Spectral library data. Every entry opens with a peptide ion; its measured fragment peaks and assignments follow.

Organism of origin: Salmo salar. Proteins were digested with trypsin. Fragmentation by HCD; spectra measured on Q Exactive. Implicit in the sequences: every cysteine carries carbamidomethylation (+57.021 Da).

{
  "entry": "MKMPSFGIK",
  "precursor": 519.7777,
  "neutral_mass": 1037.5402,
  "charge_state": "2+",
  "peaks": [[72.082, 6], [72.172, 1], [73.048, 5], [74.061, 2], [78.307, 1], [84.082, 26, "K-NH3 immonium"], [86.097, 34, "L/I immonium"], [91.058, 19], [92.018, 2], [92.361, 10], [101.108, 1, "K immonium"], [102.056, 2], [104.053, 25, "M immonium"], [110.072, 2], [120.081, 9, "F immonium"], [129.095, 1], [129.102, 100, "y(1)-H2O"], [130.086, 5, "y(1)-NH3"], [136.076, 6], [138.712, 1], [147.113, 10, "y(1)"], [148.783, 1], [149.045, 9], [157.062, 1], [157.097, 2], [162.380, 1], [167.055, 39], [167.118, 2], [168.055, 2], [173.129, 1], [175.120, 1], [178.053, 2], [185.091, 1], [206.816, 1], [215.121, 5], [223.064, 4], [225.042, 2], [225.106, 3], [239.094, 9], [243.115, 2, "b(2)-NH3"], [260.143, 12, "b(2)"], [281.051, 4], [283.030, 2], [288.138, 8, "b(5) 2+"], [293.449, 1], [299.061, 83], [317.218, 5, "y(3)"], [332.160, 2, "int. PSF"], [344.976, 19], [348.508, 1], [359.027, 12], [373.171, 2, "b(3)-H2O"], [389.182, 8, "int. PSFG"], [391.183, 9, "b(3)"], [415.036, 8], [464.287, 5, "y(4)"], [474.274, 6], [502.266, 3, "int. PSFGI"], [533.309, 2, "y(5)-H2O"], [547.828, 1], [551.318, 4, "y(5)"], [605.306, 1], [633.310, 1], [645.776, 1], [648.372, 23, "y(6)"], [664.347, 2], [728.643, 1], [778.916, 1], [779.408, 13, "y(7)"], [782.330, 2], [897.803, 1], [1079.269, 1]]
}
Estimated probability: 99%

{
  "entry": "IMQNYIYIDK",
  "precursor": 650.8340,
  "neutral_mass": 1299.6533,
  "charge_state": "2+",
  "peaks": [[92.359, 7], [92.364, 7], [101.072, 36, "Q immonium"], [101.108, 6, "K immonium"], [104.054, 46, "M immonium"], [110.072, 16], [120.081, 29], [124.112, 6], [129.103, 77, "y(1)-H2O"], [130.087, 5, "y(1)-NH3"], [136.076, 61, "Y immonium"], [147.113, 29, "y(1)"], [149.075, 7], [159.092, 5], [162.392, 5], [169.133, 100], [175.118, 8], [185.165, 5], [201.123, 6], [210.025, 5], [217.136, 68, "a(2)"], [225.096, 6], [226.118, 5], [243.108, 10, "int. QN"], [244.129, 6, "y(2)-H2O"], [245.132, 16, "b(2)"], [249.160, 9, "int. YI-CO"], [250.119, 8], [260.107, 6, "int. MQ"], [262.140, 33, "y(2)"], [277.155, 19, "int. YI"], [357.050, 5], [359.032, 6], [375.223, 21, "y(3)"], [388.162, 5], [389.145, 20], [391.197, 18, "int. NYI"], [392.178, 5], [406.173, 8, "int. QNY"], [420.836, 5], [480.422, 6], [502.230, 10], [519.769, 5, "y(8)-H2O 2+"], [538.288, 44, "y(4)"], [814.433, 7, "y(6)"], [928.473, 7, "y(7)"], [1039.502, 6, "y(8)-NH3"], [1056.549, 6], [1057.536, 6]]
}
Estimated probability: 99%

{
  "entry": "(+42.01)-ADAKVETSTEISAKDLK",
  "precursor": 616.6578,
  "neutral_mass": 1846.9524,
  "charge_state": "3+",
  "peaks": [[127.877, 4], [129.094, 7], [129.102, 100, "y(1)-H2O"], [130.087, 9, "y(1)-NH3"], [136.075, 34], [146.060, 6], [147.077, 4], [147.112, 34, "y(1)"], [153.066, 4], [155.118, 5], [157.134, 6], [162.374, 7], [175.119, 7], [182.790, 4], [185.129, 5], [191.081, 6], [200.139, 10], [201.124, 6], [208.026, 5], [211.911, 5], [226.155, 6], [226.326, 6], [229.081, 7, "b(2)"], [229.117, 7], [233.092, 9], [242.187, 8, "y(2)-H2O"], [244.167, 12], [250.118, 46], [260.198, 45, "y(2)"], [261.088, 7], [272.124, 7, "a(3)"], [278.113, 40], [300.118, 10, "b(3)"], [335.136, 35], [375.224, 9, "y(3)"], [400.256, 6, "int. ISAK"], [402.197, 11, "int. SAKD"], [514.964, 8], [515.282, 9], [527.283, 23, "b(5)"], [574.349, 10, "y(5)"], [580.612, 9], [644.325, 9], [656.321, 8, "b(6)"], [661.392, 44, "y(6)"], [680.382, 23], [746.410, 10], [774.469, 13, "y(7)"], [785.412, 35], [837.399, 8], [892.402, 9], [955.513, 32], [1064.384, 7]]
}
Estimated probability: 99%

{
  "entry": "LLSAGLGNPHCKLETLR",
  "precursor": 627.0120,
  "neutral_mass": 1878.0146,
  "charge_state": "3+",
  "peaks": [[136.076, 7], [143.118, 10, "int. GL-CO"], [152.883, 6], [159.076, 12, "int. SA"], [171.112, 13, "int. GL"], [175.119, 20, "y(1)"], [178.053, 56], [182.155, 8], [187.144, 62, "int. TL-CO"], [199.181, 100, "a(2)"], [201.122, 8, "int. LS"], [215.140, 11, "int. TL"], [216.098, 22, "int. SAG"], [227.102, 10], [227.175, 24, "b(2)"], [235.117, 12, "int. PH"], [247.228, 10], [294.919, 9], [389.251, 16, "y(3)"], [482.229, 11], [528.789, 17, "y(8) 2+"], [577.307, 39, "y(9) 2+"], [599.349, 18], [631.376, 17, "y(5)"], [662.844, 44, "y(11) 2+"], [663.337, 20], [747.898, 15, "y(13) 2+"], [748.398, 23, "y(13) 2+ isotope"], [759.468, 18, "y(6)"], [783.418, 19, "y(14) 2+"], [795.336, 17], [826.929, 88, "y(15) 2+"], [919.498, 39, "y(7)"], [1037.455, 20], [1057.564, 23], [1153.624, 78, "y(9)"], [1638.619, 14]]
}
Estimated probability: 99%